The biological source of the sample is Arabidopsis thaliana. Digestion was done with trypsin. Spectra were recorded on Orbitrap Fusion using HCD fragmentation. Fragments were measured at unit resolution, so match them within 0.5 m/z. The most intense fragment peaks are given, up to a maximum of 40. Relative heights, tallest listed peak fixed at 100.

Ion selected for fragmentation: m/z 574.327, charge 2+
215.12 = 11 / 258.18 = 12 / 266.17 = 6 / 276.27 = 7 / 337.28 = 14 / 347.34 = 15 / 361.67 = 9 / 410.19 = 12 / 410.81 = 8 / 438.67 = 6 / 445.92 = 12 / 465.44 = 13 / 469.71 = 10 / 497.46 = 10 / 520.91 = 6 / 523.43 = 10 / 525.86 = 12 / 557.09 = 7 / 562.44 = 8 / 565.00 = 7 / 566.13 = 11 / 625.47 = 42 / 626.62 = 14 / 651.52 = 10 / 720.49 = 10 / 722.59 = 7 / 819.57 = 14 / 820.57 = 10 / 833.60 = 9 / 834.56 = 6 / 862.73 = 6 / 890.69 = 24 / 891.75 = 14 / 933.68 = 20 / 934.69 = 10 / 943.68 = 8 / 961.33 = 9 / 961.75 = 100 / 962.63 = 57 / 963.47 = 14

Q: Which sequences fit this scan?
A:
  KPTGLGAPPAAPA, probability 0.98

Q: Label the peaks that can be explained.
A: 258.18 (y3), 445.92 (b10(2+)), 497.46 (b5), 520.91 (b12-18(2+)), 523.43 (y6), 625.47 (b7), 626.62 (b7 13C), 651.52 (y8), 722.59 (b8), 819.57 (b9), 862.73 (a10), 890.69 (b10), 891.75 (b10 13C), 933.68 (a11), 943.68 (b11-18), 961.75 (b11), 962.63 (b11 13C)

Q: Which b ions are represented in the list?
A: b5, b7, b8, b9, b10 and b11.

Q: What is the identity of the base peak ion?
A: The m/z 961.75 peak is b11, meaning the first 11 residues (KPTGLGAPPAA), charge 1+.

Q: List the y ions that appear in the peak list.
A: y3, y6 and y8.

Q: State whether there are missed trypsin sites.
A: Count: 0.